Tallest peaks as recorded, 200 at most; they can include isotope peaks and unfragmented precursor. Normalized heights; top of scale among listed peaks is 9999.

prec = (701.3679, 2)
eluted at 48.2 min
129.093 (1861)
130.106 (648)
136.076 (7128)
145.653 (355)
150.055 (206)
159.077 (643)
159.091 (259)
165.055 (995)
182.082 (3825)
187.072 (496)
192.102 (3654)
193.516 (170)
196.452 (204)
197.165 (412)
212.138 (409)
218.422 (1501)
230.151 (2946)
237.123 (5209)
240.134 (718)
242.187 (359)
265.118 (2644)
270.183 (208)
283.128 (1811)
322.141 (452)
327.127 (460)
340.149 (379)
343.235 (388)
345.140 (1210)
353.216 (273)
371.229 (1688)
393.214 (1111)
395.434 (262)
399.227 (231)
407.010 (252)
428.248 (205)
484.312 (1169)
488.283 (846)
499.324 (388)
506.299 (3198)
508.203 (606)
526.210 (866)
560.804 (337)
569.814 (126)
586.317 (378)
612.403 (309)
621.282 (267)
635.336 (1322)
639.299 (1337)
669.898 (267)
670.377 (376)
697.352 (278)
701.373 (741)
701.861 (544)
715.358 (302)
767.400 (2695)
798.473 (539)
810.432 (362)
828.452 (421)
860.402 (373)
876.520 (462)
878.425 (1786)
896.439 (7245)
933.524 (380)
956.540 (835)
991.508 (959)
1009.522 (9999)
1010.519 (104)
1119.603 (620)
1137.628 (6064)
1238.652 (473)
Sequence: YTKIEKIGEGTY
Confidence: secure, 99%
Alternatives: n/a
Share of listed intensity explained: 79%
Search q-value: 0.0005
Source protein: Cyclin-dependent kinase 1 (CDK1, P06493)
Protein positions: 4-15
Organism: Homo sapiens
Observed mass: 1400.721 Da
Order taken from the database: G8-E9
Explained peaks:
mz,ion
136.076,imm Y
159.077,int GT
182.082,y_1
187.072,int GE
212.138,int TK-H2O
230.151,int TK
237.123,a_2
242.187,int KI
265.118,b_2
283.128,y_2
322.141,y_3-H2O
340.149,y_3
343.235,int TKI
345.140,int GEGT
353.216,int KIE-H2O
371.229,int KIE
393.214,b_3
428.248,int EKIG
484.312,int IEKI
488.283,b_4-H2O
499.324,int KIEK
506.299,b_4
508.203,y_5-H2O
526.210,y_5
560.804,y_10-NH3++
621.282,y_6-H2O
635.336,b_5
639.299,y_6
767.400,y_7
876.520,b_7
878.425,y_8-H2O
896.439,y_8
991.508,y_9-H2O
1009.522,y_9
1010.519,y_9 isotope
1119.603,b_10
1137.628,y_10
1238.652,y_11

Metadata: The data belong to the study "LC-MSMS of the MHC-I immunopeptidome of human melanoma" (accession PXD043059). Material from Homo sapiens was analysed. The sample: extract: MHC class I immunoprecipitated peptides. Enzyme: none (no digestion step). MS instrument: orbitrap.